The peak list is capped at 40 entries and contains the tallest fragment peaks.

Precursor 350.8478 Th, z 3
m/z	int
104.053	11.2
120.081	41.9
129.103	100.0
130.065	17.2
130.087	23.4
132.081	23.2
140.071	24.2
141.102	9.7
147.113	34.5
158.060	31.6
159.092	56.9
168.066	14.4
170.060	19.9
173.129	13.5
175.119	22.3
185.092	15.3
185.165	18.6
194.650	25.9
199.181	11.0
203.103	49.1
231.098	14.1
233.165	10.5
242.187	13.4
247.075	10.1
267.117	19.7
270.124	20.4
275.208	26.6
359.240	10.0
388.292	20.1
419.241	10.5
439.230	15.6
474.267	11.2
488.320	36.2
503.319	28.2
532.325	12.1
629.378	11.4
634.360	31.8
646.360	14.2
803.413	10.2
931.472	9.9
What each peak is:
147.11 → y(1)+
275.21 → y(2)+
388.29 → y(3)+
194.65 → y(3)++
503.32 → y(4)+
634.36 → y(5)+
231.10 → b(2)+
129.10 → y(1)-H2O+
130.09 → y(1)-NH3+
803.41 → y(6)-NH3+
931.47 → y(7)-H2O+
203.10 → a(2)+
104.05 → imm. M
159.09 → imm. W
Proposed peptides:
1. TEWMDLKK	99%
Chemical formula: C47H75N11O14S; Intensity explained: 49%; Backbone bonds with an ion: 6 of 7; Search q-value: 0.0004; From protein: La-related protein 7 (Larp7, Q05CL8); Neutral mass: 1049.522 Da

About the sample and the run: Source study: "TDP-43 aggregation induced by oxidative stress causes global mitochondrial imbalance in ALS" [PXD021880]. The biological material was derived from Mus musculus. The digesting enzyme was trypsin. The mass spectrometer was Q Exactive HF. The peak lists were processed by MaxQuant, which moves fragments of known charge to their 1+ m/z.